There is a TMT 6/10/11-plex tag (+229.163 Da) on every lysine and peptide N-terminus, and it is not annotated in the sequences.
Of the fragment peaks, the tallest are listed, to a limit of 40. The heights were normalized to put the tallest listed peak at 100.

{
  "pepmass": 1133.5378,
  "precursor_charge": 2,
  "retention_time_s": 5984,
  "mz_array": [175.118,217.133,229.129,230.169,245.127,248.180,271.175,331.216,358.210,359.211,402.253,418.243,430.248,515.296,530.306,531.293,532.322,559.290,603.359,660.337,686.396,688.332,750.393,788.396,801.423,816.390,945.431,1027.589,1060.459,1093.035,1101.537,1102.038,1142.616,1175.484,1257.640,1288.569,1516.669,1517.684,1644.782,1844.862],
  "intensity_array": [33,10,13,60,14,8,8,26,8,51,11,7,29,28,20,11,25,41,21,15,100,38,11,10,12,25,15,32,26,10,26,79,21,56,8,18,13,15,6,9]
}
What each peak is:
m/z 175.118: y1
m/z 532.322: y4
m/z 603.359: y5
m/z 750.393: y6
m/z 359.211: b1
m/z 430.248: b2
m/z 559.290: b3
m/z 688.332: b4
m/z 816.390: b5
m/z 945.431: b6
m/z 1060.459: b7
m/z 1175.484: b8
m/z 1288.569: b9
m/z 1516.669: b11
m/z 271.175: y2-NH3
m/z 418.243: y3-NH3
m/z 515.296: y4-NH3
m/z 686.396: y6-CH4SO
m/z 801.423: y7-CH4SO
m/z 1027.589: y9-CH4SO
m/z 1142.616: y10-CH4SO
m/z 1257.640: y11-CH4SO
m/z 331.216: a1
m/z 402.253: a2
m/z 531.293: a3
m/z 660.337: a4
m/z 788.396: a5
m/z 1101.537: precursor-CH4SO^2
m/z 217.133: int PF-CO
m/z 245.127: int PF
m/z 358.210: int PFL
m/z 230.169: cleaved tag
m/z 1517.684: b11 M+1
Proposed sequence: EAEEQEDDLLDM[Oxidation]APFLR
Est. probability: 99%
Theoretical neutral mass: 2265.0674 Da; Precursor error: -2.8 ppm; Bond coverage: 13 of 16

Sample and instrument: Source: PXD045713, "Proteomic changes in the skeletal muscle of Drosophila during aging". This sample is of Drosophila melanogaster origin. Experimental condition: run type: fraction series; strain: w1118; material: thorax (skeletal muscle), male; mixed conditions: age 1 week and 8 weeks; fraction: 5. Cleaved with trypsin. Instrument and fragmentation method: Orbitrap Fusion, HCD.